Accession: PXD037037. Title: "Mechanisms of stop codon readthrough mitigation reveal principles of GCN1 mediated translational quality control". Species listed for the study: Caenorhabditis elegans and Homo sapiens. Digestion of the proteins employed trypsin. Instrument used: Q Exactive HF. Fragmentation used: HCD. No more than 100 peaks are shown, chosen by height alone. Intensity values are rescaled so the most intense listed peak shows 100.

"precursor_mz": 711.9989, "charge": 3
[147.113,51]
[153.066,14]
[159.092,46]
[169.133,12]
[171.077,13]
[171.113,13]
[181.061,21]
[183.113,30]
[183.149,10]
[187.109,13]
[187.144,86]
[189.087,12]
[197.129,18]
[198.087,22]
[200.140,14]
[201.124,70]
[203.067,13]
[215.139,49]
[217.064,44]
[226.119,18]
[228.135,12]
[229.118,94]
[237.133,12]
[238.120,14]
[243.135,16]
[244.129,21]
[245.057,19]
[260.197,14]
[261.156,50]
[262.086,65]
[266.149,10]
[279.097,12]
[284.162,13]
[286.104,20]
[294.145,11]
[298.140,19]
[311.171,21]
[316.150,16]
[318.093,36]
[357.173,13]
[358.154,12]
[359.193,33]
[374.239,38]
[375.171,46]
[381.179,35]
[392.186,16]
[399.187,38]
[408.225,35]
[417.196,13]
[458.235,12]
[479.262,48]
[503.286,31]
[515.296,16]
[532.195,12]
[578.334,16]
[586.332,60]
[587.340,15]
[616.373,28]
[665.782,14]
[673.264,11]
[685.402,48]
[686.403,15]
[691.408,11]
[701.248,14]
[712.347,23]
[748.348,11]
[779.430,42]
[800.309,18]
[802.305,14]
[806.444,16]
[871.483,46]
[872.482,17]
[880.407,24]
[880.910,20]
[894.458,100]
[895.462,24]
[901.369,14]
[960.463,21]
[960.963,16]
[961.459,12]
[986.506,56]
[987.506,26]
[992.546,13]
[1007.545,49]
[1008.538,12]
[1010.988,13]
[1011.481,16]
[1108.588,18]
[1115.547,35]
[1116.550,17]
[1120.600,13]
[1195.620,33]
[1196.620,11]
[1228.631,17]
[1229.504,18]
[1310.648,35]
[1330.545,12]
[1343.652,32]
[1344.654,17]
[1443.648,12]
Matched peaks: {"147.113": "y1 +K", "359.193": "y3 +PD", "515.296": "y4 +R", "586.332": "y5 +A", "685.402": "y6 +V", "871.483": "y7 +W", "986.506": "y8 +D", "1115.547": "y9 +E", "1228.631": "y10 +L", "1343.652": "y11 +D", "880.407": "y15++", "262.086": "b2 +M(ox)N", "375.171": "b3 +L", "244.129": "y2-H2O", "198.087": "b2-CH4SO", "245.057": "b2-NH3", "311.171": "b3-CH4SO", "318.093": "internal SDD", "159.092": "imm. W", "587.340": "y5 isotope", "686.403": "y6 isotope", "872.482": "y7 isotope", "880.910": "y15++ isotope", "987.506": "y8 isotope", "1116.550": "y9 isotope", "1344.654": "y11 isotope"}
Ranking:
- M(ox)NLSDDVDLEDWVARPDK | 0.99
Chemical formula: C90H140N24O34S; Calculated monoisotopic mass: 2132.9684 Da; Precursor error: +3.0 ppm; Intensity explained: 32%; Bonds covered: 12 of 17; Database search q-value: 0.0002; From protein: Probable 26S proteasome regulatory subunit 6B (rpt-3, P46502); Observed mass: 2132.975 Da; Residues whose order the peaks leave open: M1-N2, S4-V7, P16-D17
Probable second peptide in the scan: IDSTIDYLENLK, 2+, precursor 712.37. Ions: b2 229.118, y2 260.197, b3 316.150, y3 374.239, b4 417.196, y4 503.286, y6 779.430, y7 894.458, y8 1007.545, y9 1108.588, y10 1195.620, y11 1310.648